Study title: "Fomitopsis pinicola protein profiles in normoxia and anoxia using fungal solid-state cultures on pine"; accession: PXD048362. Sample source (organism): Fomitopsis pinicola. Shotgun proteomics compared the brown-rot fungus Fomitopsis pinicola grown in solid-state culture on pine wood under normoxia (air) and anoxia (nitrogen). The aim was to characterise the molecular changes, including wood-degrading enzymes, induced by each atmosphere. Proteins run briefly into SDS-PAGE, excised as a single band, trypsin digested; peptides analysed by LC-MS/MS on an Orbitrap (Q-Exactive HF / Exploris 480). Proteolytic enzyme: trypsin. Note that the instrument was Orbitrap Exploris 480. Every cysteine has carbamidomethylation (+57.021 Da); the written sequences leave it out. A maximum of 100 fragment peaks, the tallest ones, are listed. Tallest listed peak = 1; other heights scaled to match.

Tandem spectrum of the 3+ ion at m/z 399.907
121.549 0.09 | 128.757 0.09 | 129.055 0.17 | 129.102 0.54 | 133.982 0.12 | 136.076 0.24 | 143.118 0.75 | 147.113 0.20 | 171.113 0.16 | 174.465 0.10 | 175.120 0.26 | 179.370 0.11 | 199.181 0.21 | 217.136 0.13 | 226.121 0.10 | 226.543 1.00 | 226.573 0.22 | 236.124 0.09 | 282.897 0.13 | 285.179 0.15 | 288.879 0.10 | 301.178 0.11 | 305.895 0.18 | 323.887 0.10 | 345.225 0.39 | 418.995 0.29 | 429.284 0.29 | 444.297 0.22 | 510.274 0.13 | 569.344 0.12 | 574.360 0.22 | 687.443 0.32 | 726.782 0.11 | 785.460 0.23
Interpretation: GINKGVNAVAVR
Confidence: high, 99%
Close rivals: none found
Modifications: none
Elemental formula: C51H92N18O15
Calculated mass: 1196.6990 Da
Explained intensity: 30%
Cleavages seen: 6 of 11
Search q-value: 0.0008
Observed mass: 1196.699 Da
Interpreted peaks: a2 (143.118) | b2 (171.113) | y1 (175.120) | b6^2 (285.179) | y3 (345.225) | y4 (444.297) | b6 (569.344) | y8 (785.460)